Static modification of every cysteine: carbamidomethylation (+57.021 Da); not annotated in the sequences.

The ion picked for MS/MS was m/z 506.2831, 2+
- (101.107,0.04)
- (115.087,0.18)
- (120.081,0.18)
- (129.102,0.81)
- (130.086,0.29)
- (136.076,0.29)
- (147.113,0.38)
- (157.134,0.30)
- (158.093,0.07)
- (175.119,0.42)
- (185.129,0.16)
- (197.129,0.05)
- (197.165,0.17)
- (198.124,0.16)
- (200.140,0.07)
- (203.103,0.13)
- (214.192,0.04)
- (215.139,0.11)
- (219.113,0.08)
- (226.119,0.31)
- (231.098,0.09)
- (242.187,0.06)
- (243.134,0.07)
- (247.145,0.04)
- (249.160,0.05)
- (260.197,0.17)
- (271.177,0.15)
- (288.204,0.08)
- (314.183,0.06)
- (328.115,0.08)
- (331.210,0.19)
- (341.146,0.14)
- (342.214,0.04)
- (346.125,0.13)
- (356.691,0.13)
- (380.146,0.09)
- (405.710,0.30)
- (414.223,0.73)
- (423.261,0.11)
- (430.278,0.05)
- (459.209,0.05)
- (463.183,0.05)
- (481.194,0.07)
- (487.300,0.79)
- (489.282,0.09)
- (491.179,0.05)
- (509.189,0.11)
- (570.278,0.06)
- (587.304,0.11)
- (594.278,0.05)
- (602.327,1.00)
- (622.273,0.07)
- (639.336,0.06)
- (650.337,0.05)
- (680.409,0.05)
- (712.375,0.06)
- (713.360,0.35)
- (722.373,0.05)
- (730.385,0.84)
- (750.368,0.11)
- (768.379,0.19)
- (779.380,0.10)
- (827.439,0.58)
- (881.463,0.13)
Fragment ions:
175.119	y1
331.210	y3
430.278	y4
487.300	y5
602.327	y6
730.385	y7
827.439	y8
414.223	y8^2+
185.129	b2
158.093	y1-NH3
314.183	y3-NH3
712.375	y7-H2O
713.360	y7-NH3
356.691	y7-H2O^2+
405.710	y8-NH3^2+
157.134	a2
198.124	int. PQ-CO
226.119	int. PQ
341.146	int. PQD
Candidate sequences:
1. LAPQDGVGVR: confident, 99%
Modifications: none
Theoretical neutral mass: 1010.5509 Da
Intensity explained: 55%
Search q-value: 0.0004
Neutral mass: 1010.552 Da
Residues whose order the peaks leave open: L1-A2, G8-V9
Likely also present: KIETDYIK/2 at m/z 505.28, with y1 147.113, b2 242.187, y2 260.197, y3 423.261, b5 587.304, y5 639.336, b6 750.368, y6 768.379, y7 881.463

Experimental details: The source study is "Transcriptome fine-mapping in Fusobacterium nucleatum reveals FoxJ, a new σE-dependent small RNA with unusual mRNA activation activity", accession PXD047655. The sample originates from Fusobacterium nucleatum subsp. nucleatum ATCC 23726. The sample: strain: ATCC 23726; material: cells; genome: NZ_CP028109.1. Digestion was done with trypsin. Tandem mass spectra were obtained on Orbitrap Fusion by means of HCD fragmentation.